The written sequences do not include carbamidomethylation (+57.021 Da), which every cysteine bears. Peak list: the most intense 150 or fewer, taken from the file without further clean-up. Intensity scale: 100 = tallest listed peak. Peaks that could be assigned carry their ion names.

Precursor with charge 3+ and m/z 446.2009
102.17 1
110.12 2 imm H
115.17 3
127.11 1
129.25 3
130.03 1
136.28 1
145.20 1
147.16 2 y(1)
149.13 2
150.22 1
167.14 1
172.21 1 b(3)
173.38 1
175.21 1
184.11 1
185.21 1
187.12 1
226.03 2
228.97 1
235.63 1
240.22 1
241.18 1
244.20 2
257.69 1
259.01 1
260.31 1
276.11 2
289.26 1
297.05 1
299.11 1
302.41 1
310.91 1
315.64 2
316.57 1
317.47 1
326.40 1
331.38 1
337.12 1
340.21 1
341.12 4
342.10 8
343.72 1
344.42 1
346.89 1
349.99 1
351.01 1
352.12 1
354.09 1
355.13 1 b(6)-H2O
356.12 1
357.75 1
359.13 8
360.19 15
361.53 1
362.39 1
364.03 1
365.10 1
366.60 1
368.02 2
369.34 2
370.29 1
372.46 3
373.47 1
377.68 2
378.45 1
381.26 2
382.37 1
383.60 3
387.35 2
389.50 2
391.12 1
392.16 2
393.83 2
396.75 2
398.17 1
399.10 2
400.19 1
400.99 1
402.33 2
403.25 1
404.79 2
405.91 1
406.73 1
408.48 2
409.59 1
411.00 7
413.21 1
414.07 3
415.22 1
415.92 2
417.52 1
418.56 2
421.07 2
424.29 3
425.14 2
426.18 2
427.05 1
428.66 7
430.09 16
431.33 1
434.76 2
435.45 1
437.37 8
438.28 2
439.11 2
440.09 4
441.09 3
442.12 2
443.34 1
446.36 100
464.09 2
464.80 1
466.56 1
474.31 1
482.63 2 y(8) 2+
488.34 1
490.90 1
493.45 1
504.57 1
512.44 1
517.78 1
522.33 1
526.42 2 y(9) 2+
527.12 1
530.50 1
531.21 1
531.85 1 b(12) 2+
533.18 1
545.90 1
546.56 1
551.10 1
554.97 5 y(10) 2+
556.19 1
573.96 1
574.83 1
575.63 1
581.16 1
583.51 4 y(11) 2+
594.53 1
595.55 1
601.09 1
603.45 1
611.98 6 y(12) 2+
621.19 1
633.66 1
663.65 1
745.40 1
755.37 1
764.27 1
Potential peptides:
  GGGGGSSNSTHYQK (high, 99%)
Theoretical neutral mass: 1335.5804 Da | Precursor mass error: +0.4 ppm

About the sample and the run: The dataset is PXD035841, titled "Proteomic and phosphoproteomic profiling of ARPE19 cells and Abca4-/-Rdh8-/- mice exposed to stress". The study covers Homo sapiens and Mus musculus. Sample details: genotype: Abca4-/-Rdh8-/- double knockout; material: retina. The proteins had been digested by trypsin. Which instrument and fragmentation? Orbitrap Fusion Lumos and HCD. Fragment m/z values are accurate only to about 0.5.